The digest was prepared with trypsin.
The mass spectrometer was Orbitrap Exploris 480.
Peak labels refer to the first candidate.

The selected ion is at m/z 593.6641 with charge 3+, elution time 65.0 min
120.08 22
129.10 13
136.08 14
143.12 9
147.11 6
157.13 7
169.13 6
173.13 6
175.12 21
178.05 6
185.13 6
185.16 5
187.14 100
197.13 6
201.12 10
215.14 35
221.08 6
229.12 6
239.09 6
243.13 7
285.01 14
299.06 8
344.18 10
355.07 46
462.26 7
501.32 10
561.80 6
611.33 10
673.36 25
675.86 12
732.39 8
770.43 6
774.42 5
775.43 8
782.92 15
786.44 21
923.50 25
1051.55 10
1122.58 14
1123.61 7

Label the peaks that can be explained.
175.12 -> y1; 501.32 -> y4; 673.36 -> y6; 786.44 -> y7; 923.50 -> y8; 462.26 -> y8++; 1051.55 -> y9; 1122.58 -> y10; 561.80 -> y10++; 611.33 -> y11++; 675.86 -> y12++; 732.39 -> y13++; 782.92 -> y14++; 215.14 -> b2; 774.42 -> y14-NH3++; 197.13 -> b2-H2O; 187.14 -> a2; 201.12 -> int. EV-CO; 229.12 -> int. EV; 243.13 -> int. LE; 344.18 -> int. TLE

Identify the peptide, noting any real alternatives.
TLTLEVAQHLGDNLVR, probability 90%

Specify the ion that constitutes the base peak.
The signal at m/z 187.14 is annotated a2: the first 2 residues (TL), charge 1+, minus CO.